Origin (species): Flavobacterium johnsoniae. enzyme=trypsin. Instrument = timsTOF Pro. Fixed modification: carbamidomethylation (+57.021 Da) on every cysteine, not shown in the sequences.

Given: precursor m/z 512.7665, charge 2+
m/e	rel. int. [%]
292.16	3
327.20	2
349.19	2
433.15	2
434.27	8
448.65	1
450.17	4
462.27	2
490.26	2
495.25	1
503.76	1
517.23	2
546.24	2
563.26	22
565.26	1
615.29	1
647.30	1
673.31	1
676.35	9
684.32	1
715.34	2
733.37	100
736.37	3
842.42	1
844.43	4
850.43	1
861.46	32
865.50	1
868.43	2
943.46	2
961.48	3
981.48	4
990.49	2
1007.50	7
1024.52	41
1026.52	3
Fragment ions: 450.17: y(3), 563.26: y(4), 676.35: y(5), 733.37: y(6), 861.46: y(7), 292.16: b(2), 349.19: b(3), 462.27: b(4), 850.43: b(7), 433.15: y(3)-NH3, 546.24: y(4)-NH3, 844.43: y(7)-NH3, 503.76: parent-H2O++, 1024.52: parent
Peptide matches: {"YKGIICDR": 0.99}
Mods: only the fixed ones
Formula: C44H73N13O13S
Precursor mass error: +1.3 ppm
Bond coverage: 6 of 7
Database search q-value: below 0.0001
Measured neutral mass: 1023.518 Da